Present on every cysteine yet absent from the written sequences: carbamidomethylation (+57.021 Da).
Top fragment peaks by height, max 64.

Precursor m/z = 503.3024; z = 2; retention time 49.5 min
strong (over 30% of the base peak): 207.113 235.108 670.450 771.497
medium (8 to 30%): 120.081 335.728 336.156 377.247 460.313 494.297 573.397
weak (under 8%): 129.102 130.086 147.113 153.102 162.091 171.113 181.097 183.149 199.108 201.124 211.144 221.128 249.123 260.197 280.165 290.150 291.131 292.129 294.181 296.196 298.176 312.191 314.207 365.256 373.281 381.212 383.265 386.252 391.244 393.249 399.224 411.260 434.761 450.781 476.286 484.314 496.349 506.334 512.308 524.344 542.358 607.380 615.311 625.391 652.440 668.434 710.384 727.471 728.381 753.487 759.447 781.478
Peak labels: 147.113 = y1 | 260.197 = y2 | 373.281 = y3 | 460.313 = y4 | 573.397 = y5 | 670.450 = y6 | 335.728 = y6^2 | 771.497 = y7 | 386.252 = y7^2 | 235.108 = b2 | 336.156 = b3 | 129.102 = y1-H2O | 130.086 = y1-NH3 | 652.440 = y6-H2O | 753.487 = y7-H2O | 377.247 = y7-H2O^2 | 450.781 = y8-H2O^2 | 615.311 = b6-H2O | 207.113 = a2 | 494.297 = p-H2O^2 | 171.113 = TP-CO internal | 181.097 = TP-H2O internal | 183.149 = PL-CO internal | 199.108 = TP internal | 201.124 = LS internal | 211.144 = PL internal | 221.128 = FT-CO internal | 249.123 = FT internal | 280.165 = PLS-H2O internal | 294.181 = TPL-H2O internal | 296.196 = LSI-H2O internal | 298.176 = PLS internal | 312.191 = TPL internal | 314.207 = LSI internal | 399.224 = TPLS internal | 411.260 = PLSI internal | 524.344 = PLSIL internal | 120.081 = immonium F
Proposed peptide: SFTPLSILK, probability 99%
PTMs: none
Molecular formula: C48H80N10O13
Precursor error: -0.4 ppm
Bonds covered: 7 of 8
Residues the ladder does not order: S1-F2

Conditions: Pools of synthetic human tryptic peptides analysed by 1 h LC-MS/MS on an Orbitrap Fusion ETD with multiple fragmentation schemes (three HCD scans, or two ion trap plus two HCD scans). Experimental condition: run type: standard. Ions fragmented via HCD. The peptides are synthetic standards.